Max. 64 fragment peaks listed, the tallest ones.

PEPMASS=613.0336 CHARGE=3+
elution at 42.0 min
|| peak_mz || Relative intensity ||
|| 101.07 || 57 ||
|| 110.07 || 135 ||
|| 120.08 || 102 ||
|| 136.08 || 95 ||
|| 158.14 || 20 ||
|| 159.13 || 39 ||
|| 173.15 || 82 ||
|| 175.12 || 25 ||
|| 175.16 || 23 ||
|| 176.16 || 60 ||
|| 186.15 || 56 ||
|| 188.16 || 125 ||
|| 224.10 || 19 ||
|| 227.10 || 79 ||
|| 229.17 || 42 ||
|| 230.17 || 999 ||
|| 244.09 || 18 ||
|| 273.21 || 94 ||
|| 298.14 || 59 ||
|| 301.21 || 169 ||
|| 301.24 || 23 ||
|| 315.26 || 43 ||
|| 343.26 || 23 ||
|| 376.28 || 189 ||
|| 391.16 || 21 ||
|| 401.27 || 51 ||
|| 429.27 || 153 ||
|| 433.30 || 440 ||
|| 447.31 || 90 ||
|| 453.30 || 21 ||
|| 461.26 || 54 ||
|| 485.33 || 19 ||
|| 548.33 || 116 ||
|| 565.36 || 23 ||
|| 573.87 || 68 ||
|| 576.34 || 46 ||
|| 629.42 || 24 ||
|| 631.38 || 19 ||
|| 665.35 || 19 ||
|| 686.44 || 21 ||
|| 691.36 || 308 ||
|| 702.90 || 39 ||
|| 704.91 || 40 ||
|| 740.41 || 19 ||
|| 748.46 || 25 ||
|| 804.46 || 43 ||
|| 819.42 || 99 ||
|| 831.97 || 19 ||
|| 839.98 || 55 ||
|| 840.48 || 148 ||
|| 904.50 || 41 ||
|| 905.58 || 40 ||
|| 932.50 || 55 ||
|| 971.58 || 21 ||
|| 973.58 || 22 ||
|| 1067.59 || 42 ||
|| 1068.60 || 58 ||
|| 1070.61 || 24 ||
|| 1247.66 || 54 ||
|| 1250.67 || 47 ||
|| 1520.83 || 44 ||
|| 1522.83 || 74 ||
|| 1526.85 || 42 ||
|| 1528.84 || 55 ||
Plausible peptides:
1. [TMT6plex]-AQFDQLK[TMT6plex]DGK[TMT6plex]	99%
Elemental formula: C74[13C]12H140N17[15N]3O23
Mass error: +4.1 ppm
Intensity explained: 61%
Protein match: Plectin (Plec, Q9QXS1)
Protein positions: 3470-3479
Organism: Mus musculus
Neutral mass: 1836.079 Da
Residues the ladder does not order: none
Peak assignments:
- immonium Q, 101.07
- immonium F, 120.08
- intact tag, 230.17
- internal-DQ, 244.09
- a1, 273.21
- b1, 301.21
- y1, 376.28
- internal-QFD, 391.16
- a2, 401.27
- b2, 429.27
- y2, 433.30
- y4^2, 453.30
- y3, 548.33
- y6-17^2, 565.36
- y6^2, 573.87
- b3, 576.34
- y7^2, 631.38
- b4, 691.36
- b8^2, 702.90
- y8^2, 704.91
- b5, 819.42
- y4, 905.58
- b6, 932.50

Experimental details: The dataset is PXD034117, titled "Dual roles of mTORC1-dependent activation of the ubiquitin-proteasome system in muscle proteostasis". Derived from Mus musculus. Cleavage enzyme: trypsin. The data come from Q Exactive HF.